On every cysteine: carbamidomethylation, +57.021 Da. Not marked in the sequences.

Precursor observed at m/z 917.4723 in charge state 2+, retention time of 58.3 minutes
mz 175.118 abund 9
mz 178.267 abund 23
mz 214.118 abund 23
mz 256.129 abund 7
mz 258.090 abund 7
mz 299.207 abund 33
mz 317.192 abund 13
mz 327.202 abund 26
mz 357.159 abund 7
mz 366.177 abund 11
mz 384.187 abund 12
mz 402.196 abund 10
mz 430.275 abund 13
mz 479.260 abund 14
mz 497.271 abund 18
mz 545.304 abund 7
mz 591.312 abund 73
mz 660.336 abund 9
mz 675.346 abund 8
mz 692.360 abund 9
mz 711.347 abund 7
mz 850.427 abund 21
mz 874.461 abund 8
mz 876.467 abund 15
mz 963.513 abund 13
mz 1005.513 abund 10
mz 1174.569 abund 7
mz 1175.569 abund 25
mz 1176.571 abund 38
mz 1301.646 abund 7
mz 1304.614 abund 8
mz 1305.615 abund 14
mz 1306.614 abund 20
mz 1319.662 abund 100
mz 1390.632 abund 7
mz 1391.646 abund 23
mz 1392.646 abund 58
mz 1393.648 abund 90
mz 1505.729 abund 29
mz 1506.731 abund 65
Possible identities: {"GATATLPCVLGTTPPSYK": "90%"}
Mods: only the fixed ones; Calculated mass: 1832.9342 Da; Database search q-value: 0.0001; Order taken from the database: G1-T5, P7-V9, G11-T12, P14-K18
Ions assigned: int(PCV) = 357.159; b5-H2O = 384.187; b5 = 402.196; b6-H2O = 497.271; y5 = 591.312; y12^2+ = 660.336; y6 = 692.360; y8 = 850.427; y9 = 963.513; y12-H2O = 1301.646; y12 = 1319.662

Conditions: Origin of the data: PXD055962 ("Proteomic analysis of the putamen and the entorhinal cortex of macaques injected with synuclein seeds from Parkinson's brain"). Proteins were subjected to digestion with trypsin. The spectra come from Orbitrap Fusion Lumos, and fragmentation was by HCD.